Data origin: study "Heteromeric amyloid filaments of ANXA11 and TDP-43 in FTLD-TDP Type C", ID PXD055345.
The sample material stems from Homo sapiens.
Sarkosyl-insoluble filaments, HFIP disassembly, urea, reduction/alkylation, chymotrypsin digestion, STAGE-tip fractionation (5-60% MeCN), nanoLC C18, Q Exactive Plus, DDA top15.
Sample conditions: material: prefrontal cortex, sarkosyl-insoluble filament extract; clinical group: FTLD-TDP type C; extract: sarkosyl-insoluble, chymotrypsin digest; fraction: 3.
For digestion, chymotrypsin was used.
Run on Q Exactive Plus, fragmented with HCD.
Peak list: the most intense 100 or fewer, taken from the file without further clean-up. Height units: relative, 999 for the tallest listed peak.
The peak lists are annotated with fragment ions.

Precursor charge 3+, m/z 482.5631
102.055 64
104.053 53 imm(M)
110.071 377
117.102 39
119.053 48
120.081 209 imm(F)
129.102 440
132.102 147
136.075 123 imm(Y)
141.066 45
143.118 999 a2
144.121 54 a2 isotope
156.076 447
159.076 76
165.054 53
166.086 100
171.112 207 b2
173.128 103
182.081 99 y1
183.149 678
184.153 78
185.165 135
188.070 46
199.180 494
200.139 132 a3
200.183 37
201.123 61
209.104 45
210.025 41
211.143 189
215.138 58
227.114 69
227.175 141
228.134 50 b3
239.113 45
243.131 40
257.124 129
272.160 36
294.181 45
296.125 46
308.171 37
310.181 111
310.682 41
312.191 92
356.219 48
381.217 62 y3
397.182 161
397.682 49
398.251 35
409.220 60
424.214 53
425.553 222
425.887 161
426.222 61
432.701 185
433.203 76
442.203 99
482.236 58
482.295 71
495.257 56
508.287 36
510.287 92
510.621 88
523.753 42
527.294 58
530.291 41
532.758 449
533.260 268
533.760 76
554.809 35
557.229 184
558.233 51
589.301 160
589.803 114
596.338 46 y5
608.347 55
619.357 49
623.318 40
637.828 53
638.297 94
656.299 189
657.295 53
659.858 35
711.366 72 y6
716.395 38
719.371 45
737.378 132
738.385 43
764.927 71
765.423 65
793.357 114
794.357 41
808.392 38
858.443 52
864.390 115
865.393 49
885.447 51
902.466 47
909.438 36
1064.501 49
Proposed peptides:
* GLGGGMDFDSKKAY 0.99
Elemental formula: C63H96N16O21S
Explained intensity: 19%
Bonds covered: 6 of 13
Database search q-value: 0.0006
Measured neutral mass: 1444.667 Da
Cleavage: one end was not made by the enzyme